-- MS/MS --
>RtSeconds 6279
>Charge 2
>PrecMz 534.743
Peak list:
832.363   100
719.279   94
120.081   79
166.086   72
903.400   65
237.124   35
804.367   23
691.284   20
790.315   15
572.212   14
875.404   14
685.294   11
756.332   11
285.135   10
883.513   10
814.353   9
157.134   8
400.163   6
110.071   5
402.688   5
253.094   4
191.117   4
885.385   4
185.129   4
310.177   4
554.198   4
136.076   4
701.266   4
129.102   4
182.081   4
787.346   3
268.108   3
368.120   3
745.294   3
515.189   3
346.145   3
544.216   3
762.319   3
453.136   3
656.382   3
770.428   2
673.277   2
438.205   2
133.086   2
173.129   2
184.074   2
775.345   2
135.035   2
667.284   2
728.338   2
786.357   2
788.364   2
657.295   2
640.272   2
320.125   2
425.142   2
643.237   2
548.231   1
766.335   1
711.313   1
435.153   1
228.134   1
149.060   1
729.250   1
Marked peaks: y1+ 166.086; y2+ 237.124; b2+ 285.135; b3+ 400.163; b4+ 515.189; b5+ 572.212; b6+ 719.279; b7+ 832.363; b8+ 903.400; y7-H2O+ 766.335; b5-H2O+ 554.198; b6-H2O+ 701.266; b7-H2O+ 814.353; b8-H2O+ 885.385; a5+ 544.216; a6+ 691.284; a7+ 804.367; a8+ 875.404; internal LA-CO 157.134; internal LA 185.129; internal HD 253.094; internal DGF 320.125; internal HDD 368.120; internal HDDG 425.142; internal DDGF 435.153; imm(H) 110.071; imm(F) 120.081
Call: FHDDGFLAF
Match confidence: very strong, 99%
Modifications: none | Intensity explained: 82% | Backbone bonds with an ion: 7 of 8 | Taxon: Homo sapiens | Neutral mass: 1067.471 Da | Order not fixed by the main ion series: F1-H2

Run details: Species of origin: Homo sapiens. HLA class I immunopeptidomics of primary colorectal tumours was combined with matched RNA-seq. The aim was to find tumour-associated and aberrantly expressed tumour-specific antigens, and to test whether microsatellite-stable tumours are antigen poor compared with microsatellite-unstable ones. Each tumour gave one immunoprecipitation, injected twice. Recorded for this sample: material: primary tumor tissue (colon); clinical group: colorectal adenocarcinoma; extract: HLA class I peptides (W6/32 immunoprecipitation). Enzyme: none (no digestion step). Instrument of acquisition: Orbitrap Ascend.